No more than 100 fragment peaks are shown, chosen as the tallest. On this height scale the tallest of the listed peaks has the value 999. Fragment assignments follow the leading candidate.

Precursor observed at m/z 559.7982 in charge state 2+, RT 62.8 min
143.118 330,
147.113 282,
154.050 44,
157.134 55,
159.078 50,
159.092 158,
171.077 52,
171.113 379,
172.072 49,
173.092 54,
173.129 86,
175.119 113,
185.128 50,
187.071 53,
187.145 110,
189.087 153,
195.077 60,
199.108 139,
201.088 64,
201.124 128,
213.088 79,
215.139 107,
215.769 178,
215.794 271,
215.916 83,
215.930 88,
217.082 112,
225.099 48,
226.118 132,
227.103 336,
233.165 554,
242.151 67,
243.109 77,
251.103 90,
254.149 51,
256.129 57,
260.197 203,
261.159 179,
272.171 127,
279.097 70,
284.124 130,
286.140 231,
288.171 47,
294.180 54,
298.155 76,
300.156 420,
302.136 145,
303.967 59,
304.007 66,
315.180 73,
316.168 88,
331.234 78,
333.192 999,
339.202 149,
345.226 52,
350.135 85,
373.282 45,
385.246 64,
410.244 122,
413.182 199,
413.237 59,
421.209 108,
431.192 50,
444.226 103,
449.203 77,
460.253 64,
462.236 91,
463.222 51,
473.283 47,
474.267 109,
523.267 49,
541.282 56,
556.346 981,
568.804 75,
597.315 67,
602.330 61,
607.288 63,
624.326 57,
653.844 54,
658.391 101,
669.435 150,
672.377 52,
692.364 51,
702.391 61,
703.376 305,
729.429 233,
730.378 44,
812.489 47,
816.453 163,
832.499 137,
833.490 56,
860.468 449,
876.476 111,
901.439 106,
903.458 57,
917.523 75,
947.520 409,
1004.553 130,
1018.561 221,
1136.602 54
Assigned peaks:
| m/z | ion |
|---|---|
| 147.113 | y1+ |
| 692.364 | y6+ |
| 876.476 | y8+ |
| 947.520 | y9+ |
| 474.267 | y9++ |
| 1004.553 | y10+ |
| 172.072 | b2+ |
| 243.109 | b3+ |
| 812.489 | y8-CH4SO+ |
| 225.099 | b3-H2O+ |
Proposed sequence: NGAALDILGM[Oxidation]K
Probability correct: 0.90
Modifications: oxidation on M10; Chemical formula: C47H83N13O16S; Calculated mass: 1117.5801 Da; Error: +1.5 ppm; Precursor neutral mass: 1117.582 Da; Residues whose order the peaks leave open: A4-L5, D6-M10
Probable second peptide in the scan: VADYIPQLAK/2 at m/z 559.32, with b2+ 171.113, b3+ 286.140, y3+ 331.234, b4+ 449.203, y5+ 556.346, y9+ 1018.561

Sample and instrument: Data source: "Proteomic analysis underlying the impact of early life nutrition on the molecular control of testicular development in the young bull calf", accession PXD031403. The biological source of the sample is Bos taurus. Sample conditions: material: testes parenchyma. Digest: trypsin. MS instrument: Q Exactive | fragmentation: HCD.